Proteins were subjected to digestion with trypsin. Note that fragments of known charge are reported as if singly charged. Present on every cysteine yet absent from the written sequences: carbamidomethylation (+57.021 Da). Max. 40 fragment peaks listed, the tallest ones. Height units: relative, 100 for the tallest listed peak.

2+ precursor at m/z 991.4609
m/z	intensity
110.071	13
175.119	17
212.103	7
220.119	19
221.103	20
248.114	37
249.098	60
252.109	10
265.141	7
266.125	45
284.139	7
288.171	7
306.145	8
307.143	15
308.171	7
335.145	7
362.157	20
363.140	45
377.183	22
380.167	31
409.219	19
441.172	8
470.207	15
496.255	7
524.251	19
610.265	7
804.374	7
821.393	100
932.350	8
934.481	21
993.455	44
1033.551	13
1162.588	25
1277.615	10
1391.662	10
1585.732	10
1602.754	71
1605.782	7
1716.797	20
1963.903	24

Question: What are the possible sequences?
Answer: QHNPNNDEVIPWEAYR (99%)

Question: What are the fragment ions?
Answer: 110.071 [imm(H)], 175.119 [y1], 212.103 [int(NP)], 248.114 [b2-H2O], 249.098 [b2-NH3], 252.109 [int(HN)], 266.125 [b2], 284.139 [int(PW)], 362.157 [b3-H2O], 363.140 [b3-NH3], 380.167 [b3], 409.219 [y3], 441.172 [int(PNND)], 804.374 [y6-NH3], 821.393 [y6], 932.350 [b8-NH3], 934.481 [y7], 1033.551 [y8], 1162.588 [y9], 1277.615 [y10], 1391.662 [y11], 1585.732 [y13-NH3], 1602.754 [y13], 1716.797 [y14]

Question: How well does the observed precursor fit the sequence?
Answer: Since the calculated m/z is 991.4612, the error works out to -0.3 ppm.

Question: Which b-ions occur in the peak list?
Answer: b2 and b3.

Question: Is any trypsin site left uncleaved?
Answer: No.

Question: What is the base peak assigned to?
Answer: The signal at m/z 821.393 is annotated y6: the last 6 residues (PWEAYR), charge 1+.